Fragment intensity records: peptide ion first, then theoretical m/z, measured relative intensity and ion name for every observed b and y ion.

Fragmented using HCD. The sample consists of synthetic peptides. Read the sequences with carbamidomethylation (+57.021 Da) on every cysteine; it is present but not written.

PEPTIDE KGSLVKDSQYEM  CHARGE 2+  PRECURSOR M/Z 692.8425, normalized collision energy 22
150.06 25 y(1)
186.12 19 b(2)
273.16 14 b(3)
279.10 64 y(2)
386.24 41 b(4)
442.16 74 y(3)
472.26 24 b(9)++
485.31 167 b(5)
553.80 188 b(10)++
570.22 10 y(4)
613.40 59 b(6)
618.32 999 b(11)++
628.79 6 y(11)++
657.25 31 y(5)
728.43 66 b(7)
772.28 15 y(6)
815.46 17 b(8)
900.38 58 y(7)
943.52 84 b(9)
999.45 27 y(8)
1106.58 98 b(10)
1112.53 7 y(9)
1199.56 17 y(10)
1235.63 16 b(11)
1256.58 73 y(11)

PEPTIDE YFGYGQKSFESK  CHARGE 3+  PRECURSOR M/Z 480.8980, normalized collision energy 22
147.11 7 y(1)
234.14 65 y(2)
299.15 2 y(5)++
311.14 90 b(2)
363.19 7 y(3)
363.20 7 y(6)++
368.16 12 b(3)
427.22 3 y(7)++
455.74 36 y(8)++
466.22 13 b(8)++
510.26 6 y(4)
531.22 2 b(4)
537.27 34 y(9)++
565.78 999 y(10)++
588.25 2 b(5)
597.29 22 y(5)
604.27 9 b(10)++
639.31 493 y(11)++
716.30 3 b(6)
725.38 10 y(6)
853.44 1 y(7)
910.46 10 y(8)

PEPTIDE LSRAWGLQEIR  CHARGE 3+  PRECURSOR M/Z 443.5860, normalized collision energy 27
175.12 319 y(1)
201.12 300 b(2)
288.20 245 y(2)
392.73 124 b(7)++
417.25 512 y(3)
545.30 999 y(4)
608.33 734 y(10)++
614.34 191 b(5)
671.36 808 b(6)
784.45 242 b(7)

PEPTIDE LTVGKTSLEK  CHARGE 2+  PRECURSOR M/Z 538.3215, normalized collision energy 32
147.11 509 y(1)
215.14 461 b(2)
276.16 110 y(2)
381.72 95 y(7)++
431.26 652 y(8)++
481.78 705 y(9)++
577.32 227 y(5)
705.41 95 y(6)
762.44 999 y(7)
861.50 688 y(8)
929.53 74 b(9)
962.55 223 y(9)

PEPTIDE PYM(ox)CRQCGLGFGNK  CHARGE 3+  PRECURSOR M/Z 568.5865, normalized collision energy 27
147.11 153 y(1)
233.13 452 y(4)++
261.12 208 b(2)
261.16 52 y(2)
318.18 69 y(3)
318.18 69 y(6)++
362.65 53 b(5)++
408.16 75 b(3)
426.68 49 b(6)++
465.25 29 y(4)
506.69 65 b(7)++
522.27 181 y(5)
535.20 83 b(8)++
591.75 96 b(9)++
620.26 133 b(10)++
635.35 44 y(6)
648.80 334 y(11)++
692.37 79 y(7)
693.79 63 b(11)++
722.32 999 y(12)++
724.29 16 b(5)
779.32 108 b(13)++
803.85 957 y(13)++
852.40 62 y(8)
980.46 17 y(9)
1182.49 15 b(9)
1239.51 28 b(10)

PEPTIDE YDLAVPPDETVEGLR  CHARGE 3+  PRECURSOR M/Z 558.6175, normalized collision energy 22
279.10 444 b(2)
345.22 36 y(3)
392.18 295 b(3)
463.22 363 b(4)
474.27 74 y(4)
556.78 999 y(10)++
562.29 437 b(5)
573.34 28 y(5)
606.32 67 y(11)++
674.38 24 y(6)
698.38 20 y(13)++
1015.51 42 y(9)
1112.56 42 y(10)

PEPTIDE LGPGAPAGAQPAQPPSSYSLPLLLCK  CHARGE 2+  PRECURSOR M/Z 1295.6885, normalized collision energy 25
307.14 72 y(2)
396.22 71 b(5)
420.23 52 y(3)
564.31 35 b(7)
692.37 58 b(9)
743.45 229 y(6)
820.43 422 b(10)
988.52 123 b(12)
1098.08 598 y(21)++
1116.58 871 b(13)
1210.64 524 y(24)++
1474.80 999 y(13)
1770.95 396 y(16)
1847.93 52 b(20)

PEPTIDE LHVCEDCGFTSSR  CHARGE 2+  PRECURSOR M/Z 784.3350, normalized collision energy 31
175.12 65 y(1)
251.15 999 b(2)
262.15 23 y(2)
349.18 41 y(3)
350.22 385 b(3)
450.23 45 y(4)
510.25 29 b(4)
597.30 12 y(5)
639.29 10 b(5)
654.32 51 y(6)
659.26 9 y(11)++
727.79 518 y(12)++
754.32 39 b(6)
814.35 244 y(7)
929.38 138 y(8)
1058.42 133 y(9)
1118.44 11 b(9)
1218.45 718 y(10)
1317.52 785 y(11)

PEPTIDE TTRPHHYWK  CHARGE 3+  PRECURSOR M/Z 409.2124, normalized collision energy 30
147.11 298 y(1)
297.16 95 b(5)++
317.16 840 y(4)++
333.19 259 y(2)
359.20 229 b(3)
365.69 470 b(6)++
434.22 52 y(6)++
447.22 298 b(7)++
512.27 53 y(7)++
540.26 150 b(8)++
562.79 321 y(8)++
593.32 999 b(5)
633.31 155 y(4)
730.37 215 b(6)
893.44 38 b(7)